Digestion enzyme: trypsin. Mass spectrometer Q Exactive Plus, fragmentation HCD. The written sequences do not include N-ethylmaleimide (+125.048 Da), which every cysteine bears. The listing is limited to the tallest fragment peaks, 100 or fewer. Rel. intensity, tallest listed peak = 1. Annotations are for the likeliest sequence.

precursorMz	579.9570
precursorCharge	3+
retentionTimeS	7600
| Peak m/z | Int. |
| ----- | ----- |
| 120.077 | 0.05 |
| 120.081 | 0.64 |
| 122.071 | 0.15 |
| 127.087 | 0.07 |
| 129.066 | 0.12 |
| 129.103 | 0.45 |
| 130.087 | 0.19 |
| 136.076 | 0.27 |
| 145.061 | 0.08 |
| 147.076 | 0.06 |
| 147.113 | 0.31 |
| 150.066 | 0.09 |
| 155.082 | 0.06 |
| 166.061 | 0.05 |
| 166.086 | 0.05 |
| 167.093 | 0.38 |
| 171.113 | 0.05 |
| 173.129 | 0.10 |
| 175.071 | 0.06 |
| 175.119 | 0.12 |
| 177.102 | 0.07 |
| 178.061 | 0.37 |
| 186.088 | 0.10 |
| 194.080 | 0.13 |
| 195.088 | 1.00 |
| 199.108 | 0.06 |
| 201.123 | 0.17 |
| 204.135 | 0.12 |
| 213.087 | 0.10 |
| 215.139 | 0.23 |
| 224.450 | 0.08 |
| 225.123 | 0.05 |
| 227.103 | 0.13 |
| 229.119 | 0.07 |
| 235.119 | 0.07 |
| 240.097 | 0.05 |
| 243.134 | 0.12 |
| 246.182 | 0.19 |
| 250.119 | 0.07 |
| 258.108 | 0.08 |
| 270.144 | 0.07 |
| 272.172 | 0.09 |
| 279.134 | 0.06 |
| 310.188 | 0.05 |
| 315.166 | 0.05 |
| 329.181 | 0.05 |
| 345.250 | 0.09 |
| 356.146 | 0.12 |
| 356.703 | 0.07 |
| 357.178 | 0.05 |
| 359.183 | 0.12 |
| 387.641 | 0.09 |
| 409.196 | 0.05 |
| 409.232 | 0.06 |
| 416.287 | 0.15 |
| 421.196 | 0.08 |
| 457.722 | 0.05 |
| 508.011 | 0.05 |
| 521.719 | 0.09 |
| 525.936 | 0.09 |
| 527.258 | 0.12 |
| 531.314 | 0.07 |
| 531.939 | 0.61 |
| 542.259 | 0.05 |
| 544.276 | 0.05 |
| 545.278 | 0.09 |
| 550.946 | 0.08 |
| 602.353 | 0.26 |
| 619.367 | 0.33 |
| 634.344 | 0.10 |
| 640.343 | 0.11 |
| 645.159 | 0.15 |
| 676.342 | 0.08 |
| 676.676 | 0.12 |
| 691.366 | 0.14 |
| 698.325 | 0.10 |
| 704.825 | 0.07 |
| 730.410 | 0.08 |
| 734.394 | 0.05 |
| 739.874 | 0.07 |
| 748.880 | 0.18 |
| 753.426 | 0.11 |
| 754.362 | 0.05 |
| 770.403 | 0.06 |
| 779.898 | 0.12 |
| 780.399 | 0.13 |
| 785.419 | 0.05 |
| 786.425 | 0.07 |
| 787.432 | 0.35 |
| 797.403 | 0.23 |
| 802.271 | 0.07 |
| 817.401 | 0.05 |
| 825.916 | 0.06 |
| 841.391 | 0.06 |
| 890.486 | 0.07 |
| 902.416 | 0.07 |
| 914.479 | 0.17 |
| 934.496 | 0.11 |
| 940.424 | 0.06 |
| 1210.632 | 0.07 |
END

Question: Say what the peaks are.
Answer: 129.103 -> y1-H2O, 130.087 -> y1-NH3, 136.076 -> Imm-Y, 145.061 -> b2, 147.113 -> y1, 167.093 -> y3++, 204.135 -> y2, 315.166 -> y3-H2O, 527.258 -> y5, 531.939 -> y14+++, 550.946 -> y15+++, 634.344 -> y11++, 640.343 -> y6, 691.366 -> y12++, 739.874 -> y13-H2O++, 748.880 -> y13++, 753.426 -> y7, 797.403 -> y14++, 817.401 -> y15-NH3++, 825.916 -> y15++, 890.486 -> y8

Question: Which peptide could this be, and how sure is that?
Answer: SGPDNYLTHLIGHEGK
Confidence: confident, 99%
Alternative assignments: none